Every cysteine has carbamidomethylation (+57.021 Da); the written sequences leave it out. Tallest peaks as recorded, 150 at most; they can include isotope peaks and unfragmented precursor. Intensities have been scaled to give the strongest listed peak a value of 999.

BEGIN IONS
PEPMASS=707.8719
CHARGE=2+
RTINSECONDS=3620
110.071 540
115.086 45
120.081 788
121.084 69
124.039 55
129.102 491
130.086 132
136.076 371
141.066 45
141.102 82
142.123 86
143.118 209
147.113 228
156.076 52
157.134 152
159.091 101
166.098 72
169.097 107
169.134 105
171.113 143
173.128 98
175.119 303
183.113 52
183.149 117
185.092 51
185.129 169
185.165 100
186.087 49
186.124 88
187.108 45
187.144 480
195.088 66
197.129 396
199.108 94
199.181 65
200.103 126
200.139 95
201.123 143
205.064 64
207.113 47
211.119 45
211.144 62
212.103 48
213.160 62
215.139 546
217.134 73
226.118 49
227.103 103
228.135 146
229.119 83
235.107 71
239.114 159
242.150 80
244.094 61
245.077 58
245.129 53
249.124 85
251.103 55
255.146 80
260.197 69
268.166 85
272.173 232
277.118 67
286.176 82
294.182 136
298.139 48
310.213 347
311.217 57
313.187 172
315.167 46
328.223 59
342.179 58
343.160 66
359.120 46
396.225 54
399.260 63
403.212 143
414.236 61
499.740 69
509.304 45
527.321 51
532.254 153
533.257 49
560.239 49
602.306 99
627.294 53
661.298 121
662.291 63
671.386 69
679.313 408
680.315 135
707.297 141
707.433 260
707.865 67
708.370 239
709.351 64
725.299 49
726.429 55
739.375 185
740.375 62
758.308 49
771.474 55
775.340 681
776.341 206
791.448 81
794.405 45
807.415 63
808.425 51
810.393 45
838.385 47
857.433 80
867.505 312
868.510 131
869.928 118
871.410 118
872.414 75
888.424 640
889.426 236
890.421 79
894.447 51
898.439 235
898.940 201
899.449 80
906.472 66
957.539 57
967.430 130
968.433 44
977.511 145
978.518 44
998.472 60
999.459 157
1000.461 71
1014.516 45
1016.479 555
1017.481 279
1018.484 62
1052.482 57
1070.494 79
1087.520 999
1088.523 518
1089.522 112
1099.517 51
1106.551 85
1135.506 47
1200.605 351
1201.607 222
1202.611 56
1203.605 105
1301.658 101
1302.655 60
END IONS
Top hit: ITIAQINEEMPR
Confidence: 0.99
Molecular formula: C60H103N17O20S | Precursor error: +0.5 ppm | Explained intensity: 47% | Bond coverage: 11 of 11 | Measured neutral mass: 1413.729 Da
Interpreted peaks:
- 157.134: internal IA-CO
- 175.119: y1
- 185.129: internal IA
- 187.144: a2
- 197.129: b2-H2O
- 200.103: internal AQ
- 200.139: internal IN-CO
- 215.139: b2
- 228.135: internal IN
- 242.150: internal QI
- 244.094: internal NE
- 255.146: y2-NH3
- 268.166: internal TIA-H2O
- 272.173: y2
- 286.176: internal TIA
- 310.213: b3-H2O
- 311.217: b3-H2O isotope
- 313.187: internal IAQ
- 328.223: b3
- 399.260: b4
- 403.212: y3
- 414.236: internal TIAQ
- 499.740: y8-H2O²⁺
- 509.304: b5-H2O
- 527.321: b5
- 532.254: y4
- 533.257: y4 isotope
- 661.298: y5
- 758.308: y6-NH3
- 775.340: y6
- 776.341: y6 isotope
- 888.424: y7
- 889.426: y7 isotope
- 998.472: y8-H2O
- 999.459: y8-NH3
- 1000.461: y8-NH3 isotope
- 1016.479: y8
- 1017.481: y8 isotope
- 1018.484: y8 2nd isotope
- 1070.494: y9-NH3
- 1087.520: y9
- 1088.523: y9 isotope
- 1089.522: y9 2nd isotope
- 1200.605: y10
- 1201.607: y10 isotope
- 1202.611: y10 2nd isotope
- 1301.658: y11
- 1302.655: y11 isotope

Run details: Digest: trypsin. How were the spectra acquired? On Orbitrap Exploris 480, using HCD.